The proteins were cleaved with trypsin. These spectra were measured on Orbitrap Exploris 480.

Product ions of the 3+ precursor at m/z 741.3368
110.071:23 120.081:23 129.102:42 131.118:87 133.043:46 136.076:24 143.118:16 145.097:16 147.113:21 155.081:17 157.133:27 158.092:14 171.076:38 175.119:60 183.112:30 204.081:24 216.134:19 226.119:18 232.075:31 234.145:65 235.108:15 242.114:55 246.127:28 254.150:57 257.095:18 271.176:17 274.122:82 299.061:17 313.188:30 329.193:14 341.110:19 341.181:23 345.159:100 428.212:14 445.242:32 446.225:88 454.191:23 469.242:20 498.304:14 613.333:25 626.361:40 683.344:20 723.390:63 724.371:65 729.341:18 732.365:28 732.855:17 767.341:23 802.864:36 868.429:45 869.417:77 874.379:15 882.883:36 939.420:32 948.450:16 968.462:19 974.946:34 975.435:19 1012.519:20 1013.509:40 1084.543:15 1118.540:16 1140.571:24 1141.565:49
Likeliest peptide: LC[Carbamidomethyl]ALC[Carbamidomethyl]AGDDQGLDKC[Carbamidomethyl]VPN[Deamidated]SK (98%)
Modifications: carbamidomethylation on C2, carbamidomethylation on C5, carbamidomethylation on C15 and deamidation on N18
Chemical formula: C89H148N26O34S3
Theoretical neutral mass: 2220.9813 Da
Precursor error: +3.3 ppm
Intensity explained: 33%
Bonds covered: 10 of 19
Stretches of unproven order: L1-C2, G7-Q10, G11-L12, D13-V16, P17-N18
Peak identities: 345.159 = b3+; 446.225 = y4+; 274.122 = b2+; 234.145 = y2+; 133.043 = imm C(cam); 129.102 = y1-H2O+; 802.864 = y15++; 882.883 = y16++; 974.946 = y18++; 939.420 = y17++; 246.127 = a2+; 767.341 = y14++; 147.113 = y1+; 216.134 = y2-H2O+; 1118.540 = y10+; 948.450 = y8+; 428.212 = y4-H2O+